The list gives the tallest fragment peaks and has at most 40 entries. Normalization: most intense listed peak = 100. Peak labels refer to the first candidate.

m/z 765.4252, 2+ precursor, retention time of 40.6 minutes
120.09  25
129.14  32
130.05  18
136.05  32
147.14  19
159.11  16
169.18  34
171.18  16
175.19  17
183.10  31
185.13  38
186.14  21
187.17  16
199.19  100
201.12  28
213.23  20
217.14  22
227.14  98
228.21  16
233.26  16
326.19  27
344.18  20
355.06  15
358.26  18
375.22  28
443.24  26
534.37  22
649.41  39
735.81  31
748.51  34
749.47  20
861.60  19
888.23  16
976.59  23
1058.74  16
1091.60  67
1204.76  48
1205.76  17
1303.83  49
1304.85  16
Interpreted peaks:
- 147.14: y1
- 534.37: y6
- 649.41: y7
- 748.51: y8
- 861.60: y9
- 976.59: y10
- 1091.60: y11
- 1204.76: y12
- 1303.83: y13
- 227.14: b2
- 326.19: b3
- 129.14: y1-H2O
- 201.12: y2-NH3
- 358.26: y4-H2O
- 199.19: a2
- 749.47: y8 isotope
- 1205.76: y12 isotope
- 1304.85: y13 isotope
Best candidate: IIVIDDLVDTGGTAK
Certainty: near certain
Molecular formula: C67H116N16O24
Calculated monoisotopic mass: 1528.8348 Da
Error: +0.7 ppm
Share of listed intensity explained: 58%
Cleavages seen: 9 of 14
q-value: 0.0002
Residues the ladder does not order: T10-A14

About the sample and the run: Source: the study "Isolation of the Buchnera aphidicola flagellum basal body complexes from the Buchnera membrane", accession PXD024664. The sample was obtained from Buchnera aphidicola str. APS (Acyrthosiphon pisum). Sample conditions: strain: APS (symbiont of Acyrthosiphon pisum); material: Buchnera cells isolated from pea aphids; host: Acyrthosiphon pisum line LSR1, 4th instar. Proteolytic enzyme: trypsin. What were the spectra measured on? Orbitrap Fusion. Fragment tolerance: 0.5 m/z.